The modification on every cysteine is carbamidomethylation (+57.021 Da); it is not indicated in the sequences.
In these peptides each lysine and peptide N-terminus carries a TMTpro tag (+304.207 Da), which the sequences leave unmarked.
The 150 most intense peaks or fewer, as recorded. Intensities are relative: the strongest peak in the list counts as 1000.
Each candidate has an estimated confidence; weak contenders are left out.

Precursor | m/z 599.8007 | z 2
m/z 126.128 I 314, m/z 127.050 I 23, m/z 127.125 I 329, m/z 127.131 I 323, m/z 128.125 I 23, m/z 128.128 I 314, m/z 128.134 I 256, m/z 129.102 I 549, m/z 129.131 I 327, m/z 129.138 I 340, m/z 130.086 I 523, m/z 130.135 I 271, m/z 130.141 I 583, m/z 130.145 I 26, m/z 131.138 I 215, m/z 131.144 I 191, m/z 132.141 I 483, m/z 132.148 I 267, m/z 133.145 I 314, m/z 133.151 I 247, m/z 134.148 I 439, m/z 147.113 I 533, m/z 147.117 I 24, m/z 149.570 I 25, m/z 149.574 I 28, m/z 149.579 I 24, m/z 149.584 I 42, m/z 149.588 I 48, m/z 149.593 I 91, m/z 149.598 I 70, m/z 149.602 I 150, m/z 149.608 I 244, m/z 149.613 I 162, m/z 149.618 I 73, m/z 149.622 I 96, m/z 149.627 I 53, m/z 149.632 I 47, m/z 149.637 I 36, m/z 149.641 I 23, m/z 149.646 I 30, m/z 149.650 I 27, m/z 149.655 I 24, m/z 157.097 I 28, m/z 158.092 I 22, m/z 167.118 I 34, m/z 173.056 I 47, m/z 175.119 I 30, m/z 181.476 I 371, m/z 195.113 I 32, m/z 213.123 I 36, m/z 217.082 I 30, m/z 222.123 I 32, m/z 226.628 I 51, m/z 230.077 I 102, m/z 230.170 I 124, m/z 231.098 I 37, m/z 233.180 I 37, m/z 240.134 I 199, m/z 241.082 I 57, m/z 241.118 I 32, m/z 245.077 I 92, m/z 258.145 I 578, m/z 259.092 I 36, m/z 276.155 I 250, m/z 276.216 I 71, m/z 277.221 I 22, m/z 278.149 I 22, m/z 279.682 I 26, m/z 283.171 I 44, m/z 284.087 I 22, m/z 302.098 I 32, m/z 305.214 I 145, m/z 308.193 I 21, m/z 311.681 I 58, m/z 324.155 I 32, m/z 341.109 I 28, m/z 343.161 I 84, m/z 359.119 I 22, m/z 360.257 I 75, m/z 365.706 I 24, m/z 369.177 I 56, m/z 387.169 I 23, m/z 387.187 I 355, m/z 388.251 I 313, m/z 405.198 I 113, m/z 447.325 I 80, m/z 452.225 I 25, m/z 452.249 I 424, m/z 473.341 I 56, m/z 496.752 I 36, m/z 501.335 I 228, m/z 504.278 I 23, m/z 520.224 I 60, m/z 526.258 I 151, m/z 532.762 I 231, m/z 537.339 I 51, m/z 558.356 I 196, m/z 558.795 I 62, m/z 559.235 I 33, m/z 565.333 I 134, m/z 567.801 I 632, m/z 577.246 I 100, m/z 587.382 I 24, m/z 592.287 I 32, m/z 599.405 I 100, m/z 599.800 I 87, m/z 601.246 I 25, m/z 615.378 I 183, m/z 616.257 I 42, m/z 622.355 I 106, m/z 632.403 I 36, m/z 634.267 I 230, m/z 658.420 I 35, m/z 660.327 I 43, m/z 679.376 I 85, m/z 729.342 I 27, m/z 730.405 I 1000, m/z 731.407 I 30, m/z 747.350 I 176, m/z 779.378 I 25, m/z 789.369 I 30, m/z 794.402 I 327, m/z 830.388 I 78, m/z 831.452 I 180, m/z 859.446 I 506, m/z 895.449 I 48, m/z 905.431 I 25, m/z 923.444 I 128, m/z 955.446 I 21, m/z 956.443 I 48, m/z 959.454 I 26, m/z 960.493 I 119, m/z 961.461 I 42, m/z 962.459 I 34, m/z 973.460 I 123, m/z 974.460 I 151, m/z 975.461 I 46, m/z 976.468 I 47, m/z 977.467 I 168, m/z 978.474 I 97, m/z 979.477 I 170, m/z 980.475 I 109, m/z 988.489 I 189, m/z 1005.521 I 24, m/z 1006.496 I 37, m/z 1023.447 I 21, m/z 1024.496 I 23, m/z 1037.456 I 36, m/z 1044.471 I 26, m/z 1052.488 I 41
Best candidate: M(+15.99)IGGDEAVS
Assignment confidence: about even, 45%
Next best: M(+15.99)GIGDEAVS - less likely, 30%
Ion assignments (top candidate): 126.13 is tag reporter | 127.13 is tag reporter | 127.13 is tag reporter | 128.13 is tag reporter | 128.13 is tag reporter | 128.13 is tag reporter | 129.13 is tag reporter | 129.14 is tag reporter | 130.14 is tag reporter | 130.14 is tag reporter | 130.15 is tag reporter | 131.14 is tag reporter | 131.14 is tag reporter | 132.14 is tag reporter | 132.15 is tag reporter | 133.15 is tag reporter | 133.15 is tag reporter | 134.15 is tag reporter | 230.08 is int(GGD) | 258.15 is y3-H2O | 276.16 is y3 | 284.09 is int(GDE-H2O) | 302.10 is int(GDE) | 305.21 is cleaved tag | 343.16 is int(IGGD) | 359.12 is int(GGDE) | 387.19 is y4-H2O | 405.20 is y4 | 452.25 is b1 | 501.34 is b2-CH4SO | 520.22 is y5 | 537.34 is a2 | 558.36 is b3-CH4SO | 559.24 is y6-H2O | 565.33 is b2 | 567.80 is precursor-CH4SO^2 | 577.25 is y6 | 599.80 is precursor^2 | 615.38 is b4-CH4SO | 616.26 is y7-H2O | 622.36 is b3 | 634.27 is y7 | 679.38 is b4 | 729.34 is y8-H2O | 730.41 is b5-CH4SO | 731.41 is b5-CH4SO+i | 747.35 is y8 | 794.40 is b5 | 859.45 is b6-CH4SO | 895.45 is a6 | 905.43 is b6-H2O | 923.44 is b6 | 976.47 is b7-H2O

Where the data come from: Species in the dataset: Homo sapiens and Mus musculus. The study tests whether the enzyme PCMT1 forms the C-terminal cyclic imide degron recognised by cereblon (CRBN), and how PCMT1 and CRBN regulate substrates such as GLUL and PPA1. The deposited runs are high-pH fractions of one TMT-multiplexed proteome of hippocampus from wild-type and Crbn knockout mice, with 4 mice per genotype. Sample details: run type: fraction series; material: hippocampus; tmt channels: wild type and Crbn knockout mice (4 each); fraction: 10. Enzyme: trypsin. The measurements used Orbitrap Eclipse as the mass spectrometer and HCD for fragmentation.